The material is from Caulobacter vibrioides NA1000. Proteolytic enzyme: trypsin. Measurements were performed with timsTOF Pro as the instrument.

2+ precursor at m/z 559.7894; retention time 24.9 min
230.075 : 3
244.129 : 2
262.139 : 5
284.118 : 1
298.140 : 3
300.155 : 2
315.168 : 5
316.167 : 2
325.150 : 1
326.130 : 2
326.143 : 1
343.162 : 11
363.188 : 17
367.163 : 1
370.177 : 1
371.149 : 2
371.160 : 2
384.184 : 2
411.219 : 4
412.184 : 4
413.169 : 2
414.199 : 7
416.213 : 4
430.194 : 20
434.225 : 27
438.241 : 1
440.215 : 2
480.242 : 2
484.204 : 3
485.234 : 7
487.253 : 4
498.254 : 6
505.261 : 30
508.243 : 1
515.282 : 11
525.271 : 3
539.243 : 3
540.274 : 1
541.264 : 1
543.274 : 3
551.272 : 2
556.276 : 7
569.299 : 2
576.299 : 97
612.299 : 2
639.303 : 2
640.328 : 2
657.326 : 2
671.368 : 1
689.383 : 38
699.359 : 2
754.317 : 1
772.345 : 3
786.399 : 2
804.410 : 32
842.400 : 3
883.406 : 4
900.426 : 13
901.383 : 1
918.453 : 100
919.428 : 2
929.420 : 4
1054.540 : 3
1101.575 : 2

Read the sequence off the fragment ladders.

A precursor at m/z 559.7894 with charge 2+ means a neutral mass of 1117.564 Da.

y series, C-terminal end first, starting from the mass of water plus a proton (19.018):
y2 262.139: +243.121 = a gap that could be D + K, or R + S
y3 363.188: +101.049 = T
y4 434.225: +71.037 = A
y5 505.261: +71.036 = A
y6 576.299: +71.038 = A
y7 689.383: +113.084 = L/I
y8 804.410: +115.027 = D
y9 918.453: +114.043 = N
Step from the last y ion to MH+: 200.12 = a gap that could be L/I + S, or T + V

b series | from N-terminus | start H+ (1.007):
b? 315.168: +314.161 = a gap that could be K + W
b? 430.194: +115.026 = D
b? 543.274: +113.080 = L/I

Combined: [200.12]NDLAAAT[243.121]. These steps give only the mass of each gap. Leu and Ile weigh the same, so both are written L.

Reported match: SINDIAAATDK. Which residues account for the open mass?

The gap of 200.12 is SI, calculated 200.116.
The gap of 243.121 is DK, calculated 243.122.
Peptide mass: 1117.562 Da (calculated).

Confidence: near certain, 99%
Ion assignments: 230.075 (int(ND)), 244.129 (y2-H2O), 262.139 (y2), 298.140 (b3-NH3), 300.155 (int(DIA)), 315.168 (b3), 343.162 (int(IND)), 363.188 (y3), 412.184 (b4-H2O), 413.169 (b4-NH3), 414.199 (int(NDIA)), 416.213 (y4-H2O), 430.194 (b4), 434.225 (y4), 487.253 (y5-H2O), 505.261 (y5), 515.282 (a5), 525.271 (b5-H2O), 543.274 (b5), 551.272 (precursor-NH3(2+)), 576.299 (y6), 671.368 (y7-H2O), 689.383 (y7), 786.399 (y8-H2O), 804.410 (y8), 918.453 (y9)